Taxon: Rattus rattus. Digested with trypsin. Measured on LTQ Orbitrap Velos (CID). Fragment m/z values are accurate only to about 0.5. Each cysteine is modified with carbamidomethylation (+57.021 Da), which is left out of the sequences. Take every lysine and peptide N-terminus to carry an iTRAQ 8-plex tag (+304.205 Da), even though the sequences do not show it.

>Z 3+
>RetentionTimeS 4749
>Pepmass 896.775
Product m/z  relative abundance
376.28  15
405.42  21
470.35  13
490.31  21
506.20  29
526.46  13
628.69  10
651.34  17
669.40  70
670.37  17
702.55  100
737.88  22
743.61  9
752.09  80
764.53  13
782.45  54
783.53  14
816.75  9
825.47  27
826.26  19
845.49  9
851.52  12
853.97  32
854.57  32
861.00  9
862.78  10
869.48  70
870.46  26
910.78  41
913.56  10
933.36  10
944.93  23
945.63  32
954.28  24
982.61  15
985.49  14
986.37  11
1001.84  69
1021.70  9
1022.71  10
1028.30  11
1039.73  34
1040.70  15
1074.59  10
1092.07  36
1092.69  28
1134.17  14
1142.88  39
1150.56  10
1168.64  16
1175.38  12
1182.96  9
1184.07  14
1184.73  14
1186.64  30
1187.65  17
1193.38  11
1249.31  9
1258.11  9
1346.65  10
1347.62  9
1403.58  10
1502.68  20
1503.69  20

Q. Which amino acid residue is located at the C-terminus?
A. Arginine (R).

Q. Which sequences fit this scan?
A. ANPDPNCCLGVFGLSLYTTER, probability 0.99

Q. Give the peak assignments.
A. 376.28 b1, 405.42 y3, 490.31 b2, 506.20 y4, 651.34 y5-H2O, 669.40 y5, 670.37 y5 M+1, 702.55 b10^2 or b4, 752.09 b11^2, 764.53 y6-H2O, 782.45 y6, 783.53 y6 M+1, 825.47 b12^2, 851.52 y7-H2O, 853.97 b13^2, 869.48 y7, 870.46 y7 M+1, 910.78 b14^2, 913.56 b6, 945.63 y16^2, 954.28 b15^2, 982.61 y8, 1001.84 b16-H2O^2, 1039.73 y9, 1040.70 y9 M+1, 1092.07 b17^2, 1142.88 b18^2, 1184.07 b19-H2O^2, 1186.64 y10, 1187.65 y10 M+1, 1193.38 b19^2, 1346.65 b9, 1347.62 b9 M+1, 1403.58 b10, 1502.68 b11, 1503.69 b11 M+1